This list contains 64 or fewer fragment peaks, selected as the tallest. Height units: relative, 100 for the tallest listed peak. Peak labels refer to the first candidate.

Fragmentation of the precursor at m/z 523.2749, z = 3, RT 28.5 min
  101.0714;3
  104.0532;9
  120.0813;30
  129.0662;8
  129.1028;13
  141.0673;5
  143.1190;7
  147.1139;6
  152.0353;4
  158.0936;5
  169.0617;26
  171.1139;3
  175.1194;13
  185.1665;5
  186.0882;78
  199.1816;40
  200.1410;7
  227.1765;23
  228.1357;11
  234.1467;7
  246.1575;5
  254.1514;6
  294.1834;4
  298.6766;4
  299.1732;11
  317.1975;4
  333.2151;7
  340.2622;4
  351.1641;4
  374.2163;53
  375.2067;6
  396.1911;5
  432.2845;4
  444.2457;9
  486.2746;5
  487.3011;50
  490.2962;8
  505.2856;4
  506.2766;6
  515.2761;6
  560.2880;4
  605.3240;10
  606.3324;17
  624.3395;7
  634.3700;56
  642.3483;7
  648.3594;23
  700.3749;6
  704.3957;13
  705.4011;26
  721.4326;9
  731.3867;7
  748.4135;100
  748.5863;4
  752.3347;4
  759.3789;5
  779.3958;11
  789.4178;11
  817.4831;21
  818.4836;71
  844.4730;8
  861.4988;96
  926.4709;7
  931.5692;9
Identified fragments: imm(F) at 120.0813; y6 at 648.3594; y1-H2O at 129.1028; b7 at 789.4178; y7 at 779.3958; imm(M) at 104.0532; b4 at 444.2457; b6-H2O at 624.3395; b6 at 642.3483; y2 at 234.1467; y3 at 333.2151; y8 at 926.4709; y1 at 147.1139; y4 at 432.2845
Sequence: SKLDPTFMSEVVSK
How sure: probable, 90%
PTMs: none | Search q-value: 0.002 | Protein: Fe-S oxidoreductase (SAMN02745219_02671, A0A1M6JQL7) | Residues: 7-20 | Measured neutral mass: 1566.803 Da | Specificity: one end was not made by the enzyme

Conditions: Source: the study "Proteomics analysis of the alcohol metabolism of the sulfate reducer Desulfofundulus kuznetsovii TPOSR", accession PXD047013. Species sampled: Desulfofundulus sp. TPOSR. Enzyme: trypsin. Which instrument and fragmentation? Orbitrap Exploris 480 and HCD.